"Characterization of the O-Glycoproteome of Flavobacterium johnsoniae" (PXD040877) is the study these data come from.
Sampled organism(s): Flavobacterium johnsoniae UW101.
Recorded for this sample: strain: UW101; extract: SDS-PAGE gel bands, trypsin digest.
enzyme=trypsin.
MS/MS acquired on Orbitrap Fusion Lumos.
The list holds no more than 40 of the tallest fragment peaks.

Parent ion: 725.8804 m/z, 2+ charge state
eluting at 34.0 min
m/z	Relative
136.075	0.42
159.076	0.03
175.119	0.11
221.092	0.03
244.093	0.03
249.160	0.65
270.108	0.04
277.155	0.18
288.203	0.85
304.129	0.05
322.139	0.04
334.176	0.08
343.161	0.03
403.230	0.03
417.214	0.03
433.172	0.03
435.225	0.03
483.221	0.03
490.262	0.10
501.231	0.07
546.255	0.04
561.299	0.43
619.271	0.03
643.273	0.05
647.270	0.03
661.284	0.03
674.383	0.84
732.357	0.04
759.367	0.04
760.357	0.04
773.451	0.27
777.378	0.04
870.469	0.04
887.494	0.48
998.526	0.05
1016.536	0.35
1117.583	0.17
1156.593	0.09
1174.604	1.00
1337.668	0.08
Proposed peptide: LYGTENVIASDIR
Match probability: 99%
Chemical formula: C63H103N17O22
Mass error: -0.1 ppm
Bond coverage: 12 of 12
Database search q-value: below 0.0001
Taxon: Flavobacterium johnsoniae
Measured neutral mass: 1449.746 Da
Order taken from the database: none
Labelled peaks: y11 = 1174.604, y2 = 288.203, y6 = 674.383, a2 = 249.160, y8 = 887.494, y5 = 561.299, immonium Y = 136.075, y9 = 1016.536, y7 = 773.451, b2 = 277.155, y10 = 1117.583, y1 = 175.119, y4 = 490.262, y11-H2O = 1156.593, y12 = 1337.668, b3 = 334.176, int YGT-H2O = 304.129, y9-H2O = 998.526, b7 = 777.378, b5-H2O = 546.255, int YGT = 322.139, b7-H2O = 759.367, y8-NH3 = 870.469, b7-NH3 = 760.357, b6-NH3 = 661.284, y3 = 403.230, int ENV = 343.161, int GT = 159.076, b4 = 435.225, int EN = 244.093, int YG = 221.092, b4-H2O = 417.214